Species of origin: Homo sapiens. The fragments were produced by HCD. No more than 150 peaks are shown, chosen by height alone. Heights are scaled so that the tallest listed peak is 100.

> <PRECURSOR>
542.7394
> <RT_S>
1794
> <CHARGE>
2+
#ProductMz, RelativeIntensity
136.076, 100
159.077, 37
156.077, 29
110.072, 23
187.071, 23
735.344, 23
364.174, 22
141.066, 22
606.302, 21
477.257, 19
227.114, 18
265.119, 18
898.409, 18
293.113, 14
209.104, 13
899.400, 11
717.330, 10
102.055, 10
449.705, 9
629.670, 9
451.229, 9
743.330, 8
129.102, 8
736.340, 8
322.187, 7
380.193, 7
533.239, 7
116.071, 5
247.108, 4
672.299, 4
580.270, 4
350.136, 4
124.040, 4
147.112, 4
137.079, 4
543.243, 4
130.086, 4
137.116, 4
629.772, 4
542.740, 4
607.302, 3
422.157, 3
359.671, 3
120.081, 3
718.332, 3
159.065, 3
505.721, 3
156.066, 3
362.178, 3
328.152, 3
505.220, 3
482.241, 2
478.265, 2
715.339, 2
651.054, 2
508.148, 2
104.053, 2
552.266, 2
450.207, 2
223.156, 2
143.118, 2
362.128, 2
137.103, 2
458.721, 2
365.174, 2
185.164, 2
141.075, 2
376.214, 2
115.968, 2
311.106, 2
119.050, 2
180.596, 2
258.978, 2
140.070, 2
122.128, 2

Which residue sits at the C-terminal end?
Histidine, i.e. H.

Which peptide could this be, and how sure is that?
GEYEELHAH, confident, 99%

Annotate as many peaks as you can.
156.077 [y1], 227.114 [y2], 364.174 [y3], 477.257 [y4], 606.302 [y5], 735.344 [y6], 898.409 [y7], 449.705 [y7²⁺], 187.071 [b2], 350.136 [b3], 209.104 [y2-H2O], 717.330 [y6-H2O], 505.220 [y8-H2O²⁺], 159.077 [a2], 542.740 [precursor²⁺], 265.119 [internal EY-CO], 293.113 [internal EY], 322.187 [internal LHA], 380.193 [internal ELH], 422.157 [internal EYE], 451.229 [internal ELHA], 102.055 [imm(E)], 110.072 [imm(H)], 136.076 [imm(Y)], 137.079 [imm(Y) M+1], 365.174 [y3 M+1], 450.207 [y7²⁺ M+1], 478.265 [y4 M+1], 505.721 [y8-H2O²⁺ M+1], 543.243 [precursor²⁺ M+1], 607.302 [y5 M+1], 718.332 [y6-H2O M+1]

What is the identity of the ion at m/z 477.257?
You are looking at y4 at m/z 477.257, which corresponds to the last 4 residues (LHAH), charge 1+.